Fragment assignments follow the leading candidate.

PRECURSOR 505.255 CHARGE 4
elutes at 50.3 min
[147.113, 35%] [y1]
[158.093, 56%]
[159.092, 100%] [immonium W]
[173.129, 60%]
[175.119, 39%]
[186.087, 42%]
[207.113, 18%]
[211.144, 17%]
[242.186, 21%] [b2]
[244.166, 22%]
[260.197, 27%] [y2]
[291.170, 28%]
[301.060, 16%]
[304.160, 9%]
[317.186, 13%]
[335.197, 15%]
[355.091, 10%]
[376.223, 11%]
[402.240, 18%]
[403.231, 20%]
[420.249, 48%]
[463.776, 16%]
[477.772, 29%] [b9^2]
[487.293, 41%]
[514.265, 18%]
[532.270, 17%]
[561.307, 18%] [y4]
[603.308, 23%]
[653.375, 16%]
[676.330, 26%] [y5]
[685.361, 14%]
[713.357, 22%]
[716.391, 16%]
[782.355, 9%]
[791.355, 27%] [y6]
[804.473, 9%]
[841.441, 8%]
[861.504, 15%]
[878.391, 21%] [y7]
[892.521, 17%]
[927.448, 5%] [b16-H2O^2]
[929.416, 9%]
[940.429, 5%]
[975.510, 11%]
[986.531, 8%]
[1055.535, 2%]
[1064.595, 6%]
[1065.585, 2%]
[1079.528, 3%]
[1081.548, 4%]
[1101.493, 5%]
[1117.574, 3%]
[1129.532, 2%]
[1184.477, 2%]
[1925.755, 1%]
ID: IKEGSSRPVWSDDDWLK (confidence 99%)
Mods: none
Theoretical neutral mass: 2016.9905 Da
Matched intensity: 29%
Backbone bonds with an ion: 8 of 16
Protein: Peptidyl-prolyl cis-trans isomerase E (Ppie, Q9QZH3)
Location: 87-103
Stretches of unproven order: I1-K2, E3-V9, D14-W15

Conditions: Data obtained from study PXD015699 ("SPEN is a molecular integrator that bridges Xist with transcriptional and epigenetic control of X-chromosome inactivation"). This one is from Mus musculus. Sample conditions: material: nuclear extract; extract: GFP-trap immunoprecipitate. The enzyme used for digestion was trypsin. Instrument: Q Exactive HF-X; fragmentation: HCD.